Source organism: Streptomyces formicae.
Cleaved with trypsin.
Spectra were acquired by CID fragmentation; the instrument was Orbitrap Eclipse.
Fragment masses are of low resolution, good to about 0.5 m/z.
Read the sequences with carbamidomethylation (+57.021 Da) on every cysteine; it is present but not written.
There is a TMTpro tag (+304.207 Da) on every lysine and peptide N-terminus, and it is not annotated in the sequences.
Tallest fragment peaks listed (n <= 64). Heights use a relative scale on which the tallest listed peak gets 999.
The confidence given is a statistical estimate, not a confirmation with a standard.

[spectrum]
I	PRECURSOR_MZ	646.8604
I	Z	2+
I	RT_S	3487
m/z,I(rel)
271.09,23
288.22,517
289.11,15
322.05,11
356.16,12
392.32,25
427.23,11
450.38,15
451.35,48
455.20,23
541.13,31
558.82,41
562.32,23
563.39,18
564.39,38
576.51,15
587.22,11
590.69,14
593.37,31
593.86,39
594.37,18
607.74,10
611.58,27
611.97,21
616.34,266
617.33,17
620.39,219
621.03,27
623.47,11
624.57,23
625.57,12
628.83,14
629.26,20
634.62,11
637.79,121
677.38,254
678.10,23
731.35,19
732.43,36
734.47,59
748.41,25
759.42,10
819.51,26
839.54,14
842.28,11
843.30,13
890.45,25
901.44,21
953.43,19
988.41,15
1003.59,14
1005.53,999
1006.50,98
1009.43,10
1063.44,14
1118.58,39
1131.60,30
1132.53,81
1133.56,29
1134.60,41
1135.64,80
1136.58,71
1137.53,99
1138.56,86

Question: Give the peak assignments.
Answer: y2 at 288.22, y6 at 616.34, y9 at 901.44, y9 2+ at 451.35, b1 at 392.32, b3 at 562.32, b4 at 677.38, b5 at 748.41, b6 at 819.51, b7 at 890.45, b8 at 1005.53, b9 at 1118.58, y2-NH3 at 271.09, p-H2O 2+ at 637.79, y6 isotope at 617.33, b8 isotope at 1006.50

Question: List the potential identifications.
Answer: SGLDAAADLR
Match probability: 99%
Lower-ranked matches: none

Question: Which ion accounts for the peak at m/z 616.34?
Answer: The identity of the m/z 616.34 peak is y6: the last 6 residues (AAADLR), charge 1+.